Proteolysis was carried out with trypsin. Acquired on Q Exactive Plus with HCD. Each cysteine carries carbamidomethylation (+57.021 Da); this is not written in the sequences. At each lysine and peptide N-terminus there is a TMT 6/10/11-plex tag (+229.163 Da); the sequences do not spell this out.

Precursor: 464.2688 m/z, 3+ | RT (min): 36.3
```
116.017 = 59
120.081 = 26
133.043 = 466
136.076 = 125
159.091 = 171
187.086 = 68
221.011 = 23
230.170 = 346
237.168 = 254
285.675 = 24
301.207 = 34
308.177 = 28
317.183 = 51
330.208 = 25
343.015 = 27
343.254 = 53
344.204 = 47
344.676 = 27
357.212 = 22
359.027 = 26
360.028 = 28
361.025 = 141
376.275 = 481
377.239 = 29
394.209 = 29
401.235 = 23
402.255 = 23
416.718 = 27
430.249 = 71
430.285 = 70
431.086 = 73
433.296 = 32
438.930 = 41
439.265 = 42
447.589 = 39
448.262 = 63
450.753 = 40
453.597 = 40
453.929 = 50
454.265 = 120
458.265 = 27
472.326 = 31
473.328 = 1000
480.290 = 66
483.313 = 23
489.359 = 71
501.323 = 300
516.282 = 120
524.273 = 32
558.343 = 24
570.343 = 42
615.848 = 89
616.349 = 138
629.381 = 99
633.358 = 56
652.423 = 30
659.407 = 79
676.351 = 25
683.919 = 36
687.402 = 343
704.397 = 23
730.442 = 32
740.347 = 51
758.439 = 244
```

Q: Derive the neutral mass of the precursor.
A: Computed: 1389.785 Da. Method: (m/z − 1.00728) × 3.

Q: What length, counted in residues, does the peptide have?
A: 8 residues long.

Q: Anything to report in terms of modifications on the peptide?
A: None to report.

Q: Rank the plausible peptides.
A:
1. LSAWACPK (0.99)

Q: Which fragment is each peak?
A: immonium C(cam) 133.043 | immonium W 159.091 | whole tag 230.170 | y2(2+) 237.168 | y3(2+) 317.183 | b1 343.254 | y1 376.275 | b2 430.285 | prec-H2O(3+) 458.265 | y2 473.328 | b3-H2O 483.313 | b3 501.323 | y3 633.358 | a4 659.407 | b4 687.402 | y4 704.397 | a5 730.442 | b5 758.439